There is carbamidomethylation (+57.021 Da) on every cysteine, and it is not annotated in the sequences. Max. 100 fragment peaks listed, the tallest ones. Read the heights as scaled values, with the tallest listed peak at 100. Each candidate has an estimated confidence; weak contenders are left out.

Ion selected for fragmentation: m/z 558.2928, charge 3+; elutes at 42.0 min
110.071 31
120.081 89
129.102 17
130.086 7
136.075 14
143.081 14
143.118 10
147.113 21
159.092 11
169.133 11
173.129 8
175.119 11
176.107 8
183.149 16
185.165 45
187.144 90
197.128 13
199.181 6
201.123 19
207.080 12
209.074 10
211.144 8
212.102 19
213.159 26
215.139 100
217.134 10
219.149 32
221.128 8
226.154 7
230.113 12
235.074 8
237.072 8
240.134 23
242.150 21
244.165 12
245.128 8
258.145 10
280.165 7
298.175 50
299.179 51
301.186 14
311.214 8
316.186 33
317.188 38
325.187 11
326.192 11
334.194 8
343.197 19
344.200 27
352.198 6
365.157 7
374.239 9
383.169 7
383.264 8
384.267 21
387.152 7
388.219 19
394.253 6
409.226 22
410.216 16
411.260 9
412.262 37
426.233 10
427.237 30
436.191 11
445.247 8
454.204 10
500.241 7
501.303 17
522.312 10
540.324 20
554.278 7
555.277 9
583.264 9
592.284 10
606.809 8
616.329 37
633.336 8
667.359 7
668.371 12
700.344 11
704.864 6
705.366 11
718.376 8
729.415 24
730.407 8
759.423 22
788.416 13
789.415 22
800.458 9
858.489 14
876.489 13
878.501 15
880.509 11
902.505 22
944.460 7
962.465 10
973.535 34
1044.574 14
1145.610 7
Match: VFSGHTAPFIDLSGPK
Assignment confidence: 99%
Modifications: none | Mass error: -3.3 ppm | Share of listed intensity explained: 28% | Cleavages seen: 11 of 15 | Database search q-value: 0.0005 | Order not shown by the fragments: V1-H5
Ions assigned: 110.07 [imm(H)], 120.08 [imm(F)], 129.10 [y1-H2O], 130.09 [y1-NH3], 147.11 [y1], 219.15 [a2], 226.15 [y2-H2O], 240.13 [internal LSG-H2O], 242.15 [y5-H2O 2+], 244.17 [y2], 258.15 [internal LSG], 301.19 [y3], 383.17 [internal SGHT], 388.22 [y4], 501.30 [y5], 616.33 [y6], 633.34 [y12-NH3 2+], 700.34 [b7], 704.86 [y14-H2O 2+], 729.42 [y7], 876.49 [y8], 944.46 [b9], 973.54 [y9], 1044.57 [y10], 1145.61 [y11]

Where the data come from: Protease for the digest: trypsin. Fragmentation: HCD; instrument: Q Exactive.